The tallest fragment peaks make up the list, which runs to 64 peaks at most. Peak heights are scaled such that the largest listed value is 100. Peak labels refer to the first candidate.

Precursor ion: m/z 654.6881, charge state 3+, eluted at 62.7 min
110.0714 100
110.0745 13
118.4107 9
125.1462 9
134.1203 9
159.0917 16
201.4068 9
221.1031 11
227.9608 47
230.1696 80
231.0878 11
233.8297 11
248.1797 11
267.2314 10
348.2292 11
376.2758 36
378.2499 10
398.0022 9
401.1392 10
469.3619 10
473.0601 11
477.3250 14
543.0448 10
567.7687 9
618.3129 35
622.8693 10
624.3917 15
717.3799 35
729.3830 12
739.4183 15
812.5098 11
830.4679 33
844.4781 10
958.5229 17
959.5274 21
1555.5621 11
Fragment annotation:
110.0714 imm. H
230.1696 intact tag
376.2758 y1
477.3250 y2
618.3129 b3
624.3917 y3
717.3799 b4
739.4183 y4
830.4679 b5
958.5229 b6
959.5274 b6 13C
Peptide: (+229.16)-MQEVLQHQDFTK(+229.16)
Chance of being right: 99%
Competing matches: -
Monoisotopic mass: 1961.0446 Da
Precursor error: -1.1 ppm
Share of listed intensity explained: 57%
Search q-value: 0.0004
Source protein: AT21416p (Past1, Q8T8W3)
Observed mass: 1961.042 Da

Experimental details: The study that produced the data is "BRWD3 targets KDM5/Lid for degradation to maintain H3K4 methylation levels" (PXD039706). Sample: Drosophila melanogaster. Sample conditions: material: embryos; time: 18-24 h after egg laying; extract: anti-HA immunoprecipitation; mixed conditions: BRWD3-HA IP and Oregon-R control IP, 3 replicates each. Digestion of the proteins employed trypsin. Instrument: Orbitrap Fusion; fragmentation: HCD.